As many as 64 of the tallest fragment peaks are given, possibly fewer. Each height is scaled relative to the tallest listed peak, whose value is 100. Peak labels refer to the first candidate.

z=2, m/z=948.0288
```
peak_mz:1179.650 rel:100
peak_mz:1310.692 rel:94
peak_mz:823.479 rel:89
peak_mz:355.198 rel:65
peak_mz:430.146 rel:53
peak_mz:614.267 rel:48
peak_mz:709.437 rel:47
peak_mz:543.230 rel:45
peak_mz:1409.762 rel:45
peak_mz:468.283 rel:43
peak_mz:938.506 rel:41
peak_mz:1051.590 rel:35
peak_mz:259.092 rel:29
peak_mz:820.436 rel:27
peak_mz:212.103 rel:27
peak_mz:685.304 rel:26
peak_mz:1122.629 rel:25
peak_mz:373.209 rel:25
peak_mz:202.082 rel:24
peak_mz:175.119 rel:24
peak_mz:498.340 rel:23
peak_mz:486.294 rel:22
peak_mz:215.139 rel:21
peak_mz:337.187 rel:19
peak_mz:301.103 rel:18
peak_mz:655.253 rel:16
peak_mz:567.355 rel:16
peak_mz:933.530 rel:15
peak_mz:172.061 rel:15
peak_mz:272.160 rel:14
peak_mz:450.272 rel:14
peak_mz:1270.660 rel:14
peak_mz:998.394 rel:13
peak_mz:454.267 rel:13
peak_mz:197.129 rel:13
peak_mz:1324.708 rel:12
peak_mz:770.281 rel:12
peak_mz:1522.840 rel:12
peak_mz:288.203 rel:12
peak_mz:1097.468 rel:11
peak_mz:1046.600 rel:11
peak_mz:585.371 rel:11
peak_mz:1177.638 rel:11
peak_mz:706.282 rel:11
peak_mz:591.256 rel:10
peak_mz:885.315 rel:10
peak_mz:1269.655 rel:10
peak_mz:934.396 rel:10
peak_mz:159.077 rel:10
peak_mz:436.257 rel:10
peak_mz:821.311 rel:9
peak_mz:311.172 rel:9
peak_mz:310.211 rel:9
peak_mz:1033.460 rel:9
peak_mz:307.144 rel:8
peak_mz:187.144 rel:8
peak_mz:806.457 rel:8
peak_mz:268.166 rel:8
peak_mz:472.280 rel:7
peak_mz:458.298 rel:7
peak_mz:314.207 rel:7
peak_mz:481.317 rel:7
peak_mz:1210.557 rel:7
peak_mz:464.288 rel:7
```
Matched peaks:
y1 +R	175.119
y2 +L	288.203
y4 +PI	498.340
y6 +PN	709.437
y7 +N	823.479
y8 +D	938.506
y9 +L	1051.590
y10 +A	1122.629
y11 +G	1179.650
y12 +M	1310.692
y13 +V	1409.762
y14 +L	1522.840
b2 +SA	159.077
b3 +L	272.160
b4 +T	373.209
b5 +L	486.294
y4-NH3	481.317
y7-NH3	806.457
b4-H2O	355.198
b5-H2O	468.283
b6-H2O	567.355
a5	458.298
int. LT-CO	187.144
int. LT-H2O	197.129
int. NP	212.103
int. LT	215.139
int. TLV	314.207
Proposed peptide: SALTLVMGALDNPNPILR (very high)
Elemental formula: C83H143N23O25S; Bond coverage: 14 of 17; Organism: Mus musculus; Precursor neutral mass: 1894.043 Da; Order not fixed by the main ion series: S1-A2, P13-N14, P15-I16
Apparently also in the isolation window: LAMQEFMILPVGASSFR/2 at m/z 948.99, with y8 820.436, y10 1046.600, y11 1177.638, y12 1324.708

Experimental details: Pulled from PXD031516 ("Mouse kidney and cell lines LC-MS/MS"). Organism of origin: Mus musculus. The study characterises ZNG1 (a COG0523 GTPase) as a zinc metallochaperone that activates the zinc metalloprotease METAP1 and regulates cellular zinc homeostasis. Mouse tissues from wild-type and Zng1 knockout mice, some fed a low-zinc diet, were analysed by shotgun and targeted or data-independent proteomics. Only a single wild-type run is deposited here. Experimental condition: genotype: wild type. The protease here was trypsin. Tandem mass spectra were obtained by HCD.